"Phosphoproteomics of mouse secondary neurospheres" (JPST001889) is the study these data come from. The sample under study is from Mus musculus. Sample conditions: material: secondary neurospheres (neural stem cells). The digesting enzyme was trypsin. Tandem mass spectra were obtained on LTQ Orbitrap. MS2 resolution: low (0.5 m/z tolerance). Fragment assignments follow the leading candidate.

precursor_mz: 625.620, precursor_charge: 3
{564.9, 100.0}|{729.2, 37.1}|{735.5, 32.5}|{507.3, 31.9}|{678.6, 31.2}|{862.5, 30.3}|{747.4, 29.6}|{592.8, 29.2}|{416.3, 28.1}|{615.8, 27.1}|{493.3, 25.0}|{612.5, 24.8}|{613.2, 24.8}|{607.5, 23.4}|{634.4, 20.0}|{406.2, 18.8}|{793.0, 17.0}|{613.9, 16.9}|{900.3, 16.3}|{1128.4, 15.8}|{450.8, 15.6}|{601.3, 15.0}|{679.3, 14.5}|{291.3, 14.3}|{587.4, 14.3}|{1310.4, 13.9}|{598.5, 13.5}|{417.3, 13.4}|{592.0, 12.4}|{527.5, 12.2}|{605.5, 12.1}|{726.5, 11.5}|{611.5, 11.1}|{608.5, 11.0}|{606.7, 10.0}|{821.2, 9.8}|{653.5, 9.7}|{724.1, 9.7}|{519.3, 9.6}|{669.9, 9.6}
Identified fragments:
- b9^2+, 564.9
- b12^2+, 735.5
- b8^2+, 507.3
- b11^2+, 678.6
- y8, 862.5
- y7, 747.4
- b10-18^2+, 612.5
- y6, 634.4
- y4, 406.2
- b13^2+, 793.0
- b7, 900.3
- b9, 1128.4
- b7^2+, 450.8
- y3, 291.3
- b12-18^2+, 726.5
- y12^2+, 724.1
- y5, 519.3
- b11-18^2+, 669.9
Best match: GDKQVEY(+79.97)LDLDLDSGK, 0.99
Chemical formula: C77H124N19O33P
Intensity explained: 53%
Protein: GRB2-associated-binding protein 1 (Gab1, Q9QYY0)
Organism: Mus musculus
Residues whose order the peaks leave open: G1-Q4, V5-Y7, S14-K16